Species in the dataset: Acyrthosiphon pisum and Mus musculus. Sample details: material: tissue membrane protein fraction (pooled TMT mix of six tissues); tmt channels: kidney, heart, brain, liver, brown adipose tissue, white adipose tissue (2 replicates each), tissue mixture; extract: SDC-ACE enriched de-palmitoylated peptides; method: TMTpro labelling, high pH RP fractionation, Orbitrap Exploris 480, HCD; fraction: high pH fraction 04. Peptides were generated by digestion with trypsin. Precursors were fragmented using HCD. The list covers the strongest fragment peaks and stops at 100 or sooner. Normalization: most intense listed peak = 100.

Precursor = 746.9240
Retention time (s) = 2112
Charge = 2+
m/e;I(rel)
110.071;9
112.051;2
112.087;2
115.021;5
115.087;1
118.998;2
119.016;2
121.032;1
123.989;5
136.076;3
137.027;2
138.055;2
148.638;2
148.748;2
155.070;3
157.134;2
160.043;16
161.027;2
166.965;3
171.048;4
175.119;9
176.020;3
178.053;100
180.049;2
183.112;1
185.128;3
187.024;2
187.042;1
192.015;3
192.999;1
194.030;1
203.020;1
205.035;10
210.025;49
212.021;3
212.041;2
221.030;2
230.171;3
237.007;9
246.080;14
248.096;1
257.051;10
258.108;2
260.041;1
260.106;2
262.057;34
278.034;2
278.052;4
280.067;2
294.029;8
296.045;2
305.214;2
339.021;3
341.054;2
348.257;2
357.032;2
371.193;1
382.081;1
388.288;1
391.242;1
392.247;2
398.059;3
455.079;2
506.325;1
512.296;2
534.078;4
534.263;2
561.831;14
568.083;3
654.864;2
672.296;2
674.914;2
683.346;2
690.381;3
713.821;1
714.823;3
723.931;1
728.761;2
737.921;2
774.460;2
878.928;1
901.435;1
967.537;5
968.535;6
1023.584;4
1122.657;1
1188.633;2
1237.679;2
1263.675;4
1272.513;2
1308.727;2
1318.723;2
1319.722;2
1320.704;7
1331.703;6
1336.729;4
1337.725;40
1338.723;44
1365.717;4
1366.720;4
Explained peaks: 112.087: immonium R-NH3, 157.134: a2+, 175.119: y1+, 185.128: b2+, 305.214: whole tag, 371.193: b4+, 512.296: y7++, 534.263: y5+, 561.831: y8++, 654.864: y10++, 690.381: y11++, 737.921: precursor-H2O++, 1023.584: y7+, 1122.657: y8+, 1237.679: y9+, 1308.727: y10+, 1318.723: b11+, 1319.722: b11+ M+1
Best match: LAADVGK(+304.21)GSSQR 0.80
Observed mass: 1491.833 Da